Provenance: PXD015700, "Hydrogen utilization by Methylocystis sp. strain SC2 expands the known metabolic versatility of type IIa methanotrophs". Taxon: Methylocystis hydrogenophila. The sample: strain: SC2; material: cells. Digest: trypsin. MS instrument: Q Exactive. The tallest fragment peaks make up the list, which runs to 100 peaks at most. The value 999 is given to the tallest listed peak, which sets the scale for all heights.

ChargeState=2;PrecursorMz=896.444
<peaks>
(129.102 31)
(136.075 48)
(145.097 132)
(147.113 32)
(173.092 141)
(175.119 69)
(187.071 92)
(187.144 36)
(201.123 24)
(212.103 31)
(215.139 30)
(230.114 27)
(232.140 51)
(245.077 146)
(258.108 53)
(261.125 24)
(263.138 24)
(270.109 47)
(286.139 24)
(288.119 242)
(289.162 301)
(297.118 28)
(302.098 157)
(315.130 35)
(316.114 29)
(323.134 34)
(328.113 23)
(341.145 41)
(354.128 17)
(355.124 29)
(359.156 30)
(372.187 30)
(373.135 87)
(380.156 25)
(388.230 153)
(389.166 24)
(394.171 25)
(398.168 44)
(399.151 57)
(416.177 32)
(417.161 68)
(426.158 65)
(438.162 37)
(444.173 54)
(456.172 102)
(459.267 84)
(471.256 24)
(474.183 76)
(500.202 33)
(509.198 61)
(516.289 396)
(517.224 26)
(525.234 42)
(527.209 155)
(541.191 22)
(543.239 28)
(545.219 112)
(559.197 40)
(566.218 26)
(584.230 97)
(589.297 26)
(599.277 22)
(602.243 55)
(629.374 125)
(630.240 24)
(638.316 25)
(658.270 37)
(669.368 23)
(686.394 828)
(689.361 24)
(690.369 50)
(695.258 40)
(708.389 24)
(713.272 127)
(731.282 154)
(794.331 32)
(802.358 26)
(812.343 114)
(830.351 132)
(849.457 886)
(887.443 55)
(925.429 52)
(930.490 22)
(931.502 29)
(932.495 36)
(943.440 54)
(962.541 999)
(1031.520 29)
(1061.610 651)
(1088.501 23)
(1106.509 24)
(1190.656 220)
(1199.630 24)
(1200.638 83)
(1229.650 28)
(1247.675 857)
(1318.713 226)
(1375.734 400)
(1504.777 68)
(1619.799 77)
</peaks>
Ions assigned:
175.119 → y(1) +R
232.140 → y(2) +G
289.162 → y(3) +G
388.230 → y(4) +V
459.267 → y(5) +A
516.289 → y(6) +G
629.374 → y(7) +L
686.394 → y(8) +G
849.457 → y(9) +Y
962.541 → y(10) +L
1061.610 → y(11) +V
1190.656 → y(12) +E
1247.675 → y(13) +G
1318.713 → y(14) +A
1375.734 → y(15) +G
1504.777 → y(16) +E
1619.799 → y(17) +D
173.092 → b(2) +TA
288.119 → b(3) +D
417.161 → b(4) +E
474.183 → b(5) +G
545.219 → b(6) +A
602.243 → b(7) +G
731.282 → b(8) +E
830.351 → b(9) +V
943.440 → b(10) +L
1106.509 → b(11) +Y
669.368 → y(8)-NH3
270.109 → b(3)-H2O
399.151 → b(4)-H2O
456.172 → b(5)-H2O
527.209 → b(6)-H2O
584.230 → b(7)-H2O
713.272 → b(8)-H2O
812.343 → b(9)-H2O
925.429 → b(10)-H2O
145.097 → a(2)
389.166 → a(4)
517.224 → a(6)
802.358 → a(9)
887.443 → p-H2O^2
187.071 → int. AD
245.077 → int. DE
258.108 → int. EGA
286.139 → int. GEV
302.098 → int. DEG
315.130 → int. EGAG
316.114 → int. ADE
373.135 → int. ADEG
136.075 → immonium Y
Putative peptide: TADEGAGEVLYGLGAVGGR
Probability correct: 99%
Mods: none
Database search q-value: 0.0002